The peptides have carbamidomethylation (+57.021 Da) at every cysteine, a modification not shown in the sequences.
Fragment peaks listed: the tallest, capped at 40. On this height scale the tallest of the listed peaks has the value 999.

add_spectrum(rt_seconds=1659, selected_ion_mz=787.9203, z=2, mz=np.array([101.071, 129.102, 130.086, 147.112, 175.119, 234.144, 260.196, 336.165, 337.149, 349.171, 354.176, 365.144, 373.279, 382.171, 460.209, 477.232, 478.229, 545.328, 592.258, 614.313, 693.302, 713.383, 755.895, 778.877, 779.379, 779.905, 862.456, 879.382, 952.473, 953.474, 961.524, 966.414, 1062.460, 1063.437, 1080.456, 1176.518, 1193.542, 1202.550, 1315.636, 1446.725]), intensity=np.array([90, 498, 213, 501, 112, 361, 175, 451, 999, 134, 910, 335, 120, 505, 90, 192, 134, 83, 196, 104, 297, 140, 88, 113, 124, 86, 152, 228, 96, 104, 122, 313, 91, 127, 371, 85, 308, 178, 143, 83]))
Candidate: KGEEGLVTSEGDLIK
Confidence in the match: 99%
PTMs: none; Theoretical neutral mass: 1573.8199 Da; Share of listed intensity explained: 27%; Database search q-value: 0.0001; Observed mass: 1573.826 Da; Residues whose order the peaks leave open: G2-L6, T8-E10, G11-D12
What each peak is: y1 (147.11); y1-H2O (129.10); y1-NH3 (130.09); b12 (1202.55); y2 (260.20); y8 (862.46); b13 (1315.64); b7 (713.38); y9 (961.52); y3 (373.28); b6 (614.31); y14 (1446.73); y5 (545.33)

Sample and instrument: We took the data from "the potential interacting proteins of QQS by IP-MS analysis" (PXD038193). The sample derives from Arabidopsis thaliana. Anthers at flower stages 12-15 were collected; proteins were immunoprecipitated via the FLAG or GFP tag and analysed by LC-MS/MS on an LTQ instrument. The peptides result from digestion with trypsin. The mass spectrometer used was LTQ, with HCD as the fragmentation method.